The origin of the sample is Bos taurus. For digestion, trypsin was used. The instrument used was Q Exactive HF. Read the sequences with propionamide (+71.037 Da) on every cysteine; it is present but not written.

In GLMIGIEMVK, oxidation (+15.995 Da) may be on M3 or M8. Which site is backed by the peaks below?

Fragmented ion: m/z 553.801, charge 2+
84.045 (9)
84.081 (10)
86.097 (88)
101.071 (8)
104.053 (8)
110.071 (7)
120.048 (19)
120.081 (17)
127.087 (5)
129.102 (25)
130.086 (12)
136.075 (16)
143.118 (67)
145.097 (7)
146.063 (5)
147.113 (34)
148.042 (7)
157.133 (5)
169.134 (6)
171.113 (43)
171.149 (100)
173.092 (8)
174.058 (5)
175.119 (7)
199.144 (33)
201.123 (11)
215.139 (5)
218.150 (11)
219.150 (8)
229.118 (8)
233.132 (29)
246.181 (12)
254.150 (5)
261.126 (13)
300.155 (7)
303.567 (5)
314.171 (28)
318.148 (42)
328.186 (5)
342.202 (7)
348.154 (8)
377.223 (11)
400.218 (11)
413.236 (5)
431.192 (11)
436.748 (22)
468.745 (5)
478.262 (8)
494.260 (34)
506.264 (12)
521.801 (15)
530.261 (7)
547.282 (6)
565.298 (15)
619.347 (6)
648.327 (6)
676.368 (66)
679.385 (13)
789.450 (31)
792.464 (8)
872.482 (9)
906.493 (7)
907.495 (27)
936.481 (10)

The ion evidence from b_3 at 318.148, y_6 at 676.368 and y_7 at 789.450 matches a modified M3 and not a modification on M8. Localized to M3: GLM(+15.99)IGIEMVK.

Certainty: very high, 99%
Fragment assignments: 84.045 immonium E-H2O, 84.081 immonium K-NH3, 86.097 immonium L/I, 104.053 immonium M, 129.102 y_1-H2O, 130.086 y_1-NH3, 143.118 a_2, 147.113 y_1, 171.113 b_2, 233.132 internal LM(+15.99)-CO, 246.181 y_2, 254.150 b_3-CH4SO, 261.126 internal LM(+15.99), 300.155 internal GIE, 318.148 b_3, 377.223 y_3, 413.236 internal IGIE, 436.748 y_8-CH4SO++, 468.745 y_8++, 506.264 y_4, 521.801 prec-CH4SO++, 619.347 y_5, 676.368 y_6, 789.450 y_7, 936.481 y_8